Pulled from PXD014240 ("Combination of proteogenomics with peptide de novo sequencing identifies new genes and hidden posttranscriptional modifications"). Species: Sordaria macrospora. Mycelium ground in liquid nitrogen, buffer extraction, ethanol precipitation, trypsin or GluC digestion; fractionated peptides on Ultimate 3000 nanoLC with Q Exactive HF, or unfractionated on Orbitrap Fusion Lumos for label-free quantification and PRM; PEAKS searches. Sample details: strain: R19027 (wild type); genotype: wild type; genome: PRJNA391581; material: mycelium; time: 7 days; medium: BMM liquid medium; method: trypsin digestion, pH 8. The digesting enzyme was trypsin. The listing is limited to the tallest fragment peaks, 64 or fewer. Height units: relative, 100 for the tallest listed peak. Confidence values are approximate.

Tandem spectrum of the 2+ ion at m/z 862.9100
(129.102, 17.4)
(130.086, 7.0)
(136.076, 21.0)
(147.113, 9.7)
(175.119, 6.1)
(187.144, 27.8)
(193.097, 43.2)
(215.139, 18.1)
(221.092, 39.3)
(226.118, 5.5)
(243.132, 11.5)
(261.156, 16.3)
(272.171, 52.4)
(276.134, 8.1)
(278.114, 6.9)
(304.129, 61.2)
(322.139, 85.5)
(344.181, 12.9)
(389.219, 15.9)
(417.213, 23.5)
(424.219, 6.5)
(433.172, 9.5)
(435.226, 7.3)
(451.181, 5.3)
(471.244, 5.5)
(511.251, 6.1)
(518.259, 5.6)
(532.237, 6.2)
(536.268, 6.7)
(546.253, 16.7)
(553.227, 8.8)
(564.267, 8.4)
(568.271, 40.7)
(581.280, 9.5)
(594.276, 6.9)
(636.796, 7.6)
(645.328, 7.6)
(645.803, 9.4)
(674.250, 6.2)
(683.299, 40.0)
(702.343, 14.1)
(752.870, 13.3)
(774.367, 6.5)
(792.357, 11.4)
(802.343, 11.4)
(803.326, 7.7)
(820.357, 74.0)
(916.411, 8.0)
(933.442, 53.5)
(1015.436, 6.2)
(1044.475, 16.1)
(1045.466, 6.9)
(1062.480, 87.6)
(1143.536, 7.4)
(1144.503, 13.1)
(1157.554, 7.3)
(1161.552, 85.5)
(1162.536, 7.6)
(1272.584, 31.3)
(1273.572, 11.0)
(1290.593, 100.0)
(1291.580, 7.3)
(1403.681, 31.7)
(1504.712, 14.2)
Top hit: GYTIEVEIHDGSYNK
Estimated probability: 99%
Modified residues: none
Elemental formula: C76H113N19O27
Backbone bonds with an ion: 13 of 14
Protein's organism: Sordaria macrospora
Measured neutral mass: 1723.805 Da
Stretches of unproven order: G1-Y2
Peak labels:
(129.102, 17.4) (y1-18)
(130.086, 7.0) (y1-17)
(136.076, 21.0) (immonium Y)
(147.113, 9.7) (y1)
(175.119, 6.1) (none)
(187.144, 27.8) (internal-TI-28)
(193.097, 43.2) (a2)
(215.139, 18.1) (internal-TI)
(221.092, 39.3) (b2)
(226.118, 5.5) (none)
(243.132, 11.5) (internal-IE)
(261.156, 16.3) (y2)
(272.171, 52.4) (none)
(276.134, 8.1) (none)
(278.114, 6.9) (internal-YN)
(304.129, 61.2) (b3-18)
(322.139, 85.5) (b3)
(344.181, 12.9) (internal-TIE)
(389.219, 15.9) (none)
(417.213, 23.5) (b4-18)
(424.219, 6.5) (y3)
(433.172, 9.5) (none)
(435.226, 7.3) (b4)
(451.181, 5.3) (none)
(471.244, 5.5) (internal-IEVE)
(511.251, 6.1) (y4)
(518.259, 5.6) (none)
(532.237, 6.2) (none)
(536.268, 6.7) (a5)
(546.253, 16.7) (b5-18)
(553.227, 8.8) (none)
(564.267, 8.4) (b5)
(568.271, 40.7) (y5)
(581.280, 9.5) (y10^2)
(594.276, 6.9) (none)
(636.796, 7.6) (y11-18^2)
(645.328, 7.6) (b6-18)
(645.803, 9.4) (y11^2)
(674.250, 6.2) (none)
(683.299, 40.0) (y6)
(702.343, 14.1) (y12^2)
(752.870, 13.3) (y13^2)
(774.367, 6.5) (b7-18)
(792.357, 11.4) (none)
(802.343, 11.4) (y7-18)
(803.326, 7.7) (y7-17)
(820.357, 74.0) (y7)
(916.411, 8.0) (y8-17)
(933.442, 53.5) (y8)
(1015.436, 6.2) (none)
(1044.475, 16.1) (y9-18)
(1045.466, 6.9) (y9-17)
(1062.480, 87.6) (y9)
(1143.536, 7.4) (y10-18)
(1144.503, 13.1) (none)
(1157.554, 7.3) (b10)
(1161.552, 85.5) (y10)
(1162.536, 7.6) (none)
(1272.584, 31.3) (y11-18)
(1273.572, 11.0) (y11-17)
(1290.593, 100.0) (y11)
(1291.580, 7.3) (none)
(1403.681, 31.7) (y12)
(1504.712, 14.2) (none)